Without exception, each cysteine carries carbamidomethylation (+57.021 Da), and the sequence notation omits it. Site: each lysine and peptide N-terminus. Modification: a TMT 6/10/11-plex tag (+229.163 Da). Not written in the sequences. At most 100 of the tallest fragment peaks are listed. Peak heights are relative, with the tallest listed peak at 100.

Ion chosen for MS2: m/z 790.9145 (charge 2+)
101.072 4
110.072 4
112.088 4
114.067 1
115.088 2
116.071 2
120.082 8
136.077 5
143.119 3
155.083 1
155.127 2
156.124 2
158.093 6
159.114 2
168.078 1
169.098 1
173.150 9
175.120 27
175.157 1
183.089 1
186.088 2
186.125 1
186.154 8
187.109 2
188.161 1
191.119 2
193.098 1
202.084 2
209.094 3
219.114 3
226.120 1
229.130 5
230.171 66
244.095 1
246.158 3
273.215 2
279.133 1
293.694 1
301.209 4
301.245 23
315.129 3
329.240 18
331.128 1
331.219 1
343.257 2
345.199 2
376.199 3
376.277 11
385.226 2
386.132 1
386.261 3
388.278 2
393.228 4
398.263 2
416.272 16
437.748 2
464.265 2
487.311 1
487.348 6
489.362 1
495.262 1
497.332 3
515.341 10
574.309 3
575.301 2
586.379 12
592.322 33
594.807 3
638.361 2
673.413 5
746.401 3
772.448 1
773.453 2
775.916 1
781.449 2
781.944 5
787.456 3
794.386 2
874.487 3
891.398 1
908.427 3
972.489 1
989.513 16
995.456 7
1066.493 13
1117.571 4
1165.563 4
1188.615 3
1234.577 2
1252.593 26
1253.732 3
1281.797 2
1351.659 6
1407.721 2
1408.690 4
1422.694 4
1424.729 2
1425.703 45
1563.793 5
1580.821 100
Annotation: {"1580.821": "p", "230.171": "whole tag", "592.322": "y5", "175.120": "y1", "1252.593": "y12", "301.245": "a1", "329.240": "b1", "416.272": "b2", "989.513": "b8", "1066.493": "y10", "586.379": "b4", "515.341": "b3", "120.082": "immonium F", "995.456": "y9", "487.348": "a3", "158.093": "y1-NH3", "229.130": "y2-NH3", "673.413": "b5", "1117.571": "b9", "1165.563": "y11", "112.088": "immonium R-NH3", "101.072": "immonium Q", "393.228": "y3", "787.456": "b6", "1188.615": "b10", "315.129": "int. DQA", "376.199": "y3-NH3", "497.332": "b3-H2O", "219.114": "int. AF", "874.487": "b7", "908.427": "y8", "246.158": "y2", "464.265": "y4", "202.084": "int. SN", "1234.577": "y12-H2O", "398.263": "b2-H2O", "191.119": "int. AF-CO", "575.301": "y5-NH3", "159.114": "int. SV-CO", "794.386": "y7", "187.109": "int. SV", "388.278": "a2", "891.398": "y8-NH3", "244.095": "int. DQ", "972.489": "b8-NH3", "169.098": "int. SV-H2O", "331.128": "int. SDQ"}
Proposed sequence: VSVASNSDQAFAR
How sure: 99%
Formula: C64[13C]4H110N19[15N]O23
Matched intensity: 72%
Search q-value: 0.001
Protein: Response regulator (pilH, Q0KDN6)
Location: 31-43
Organism: Cupriavidus necator
Neutral mass: 1579.814 Da
Order not fixed by the main ion series: none

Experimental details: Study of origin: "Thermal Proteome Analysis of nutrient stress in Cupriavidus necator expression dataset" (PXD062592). The sample analysed here came from Cupriavidus necator H16. Sample details: strain: H16; material: cells. The protein sample was treated with trypsin for digestion. The instrument was Q Exactive. Multiply charged fragments may be listed at their singly charged m/z, since the data were charge-deconvoluted.